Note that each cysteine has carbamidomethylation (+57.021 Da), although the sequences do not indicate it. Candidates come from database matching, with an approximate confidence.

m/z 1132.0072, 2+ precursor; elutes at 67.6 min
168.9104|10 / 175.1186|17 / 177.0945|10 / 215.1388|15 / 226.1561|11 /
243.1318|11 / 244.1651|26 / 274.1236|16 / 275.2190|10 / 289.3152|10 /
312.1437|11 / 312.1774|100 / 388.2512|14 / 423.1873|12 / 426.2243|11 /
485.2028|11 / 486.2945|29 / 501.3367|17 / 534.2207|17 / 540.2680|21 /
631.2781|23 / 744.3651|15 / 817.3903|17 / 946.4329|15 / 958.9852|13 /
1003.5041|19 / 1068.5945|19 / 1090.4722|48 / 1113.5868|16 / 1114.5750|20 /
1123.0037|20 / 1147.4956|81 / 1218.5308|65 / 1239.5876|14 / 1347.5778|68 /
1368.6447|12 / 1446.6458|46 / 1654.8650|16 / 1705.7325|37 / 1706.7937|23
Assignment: ELESVCVVEAGPGTCTFDHR
Certainty: almost certain, 99%
Alternatives: none found
Modified residues: only the fixed ones
Molecular formula: C94H147N27O34S2
Precursor mass error: -2.1 ppm
Matched intensity: 58%
Source protein: 2',5'-phosphodiesterase 12 (PDE12, Q6L8Q7)
Order not shown by the fragments: E1-L2, S4-V5, C6-V7, P12-D18
Peak labels:
  312.1774 y2
  1147.4956 y10
  1347.5778 y12
  1218.5308 y11
  1090.4722 y9
  1446.6458 y13
  1705.7325 y15
  540.2680 b5-H2O
  1123.0037 precursor-H2O^2
  817.3903 b7
  175.1186 y1
  946.4329 y17^2
  215.1388 a2
  243.1318 b2

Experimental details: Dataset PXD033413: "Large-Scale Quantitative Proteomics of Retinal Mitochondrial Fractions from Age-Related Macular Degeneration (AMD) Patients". The sample under study is from Homo sapiens. Recorded for this sample: material: retinal pigment epithelium, organelle-enriched fraction; clinical group: no AMD (Minnesota Grading System stage 1). Digestion of the proteins employed trypsin. MS instrument: Orbitrap Fusion Lumos.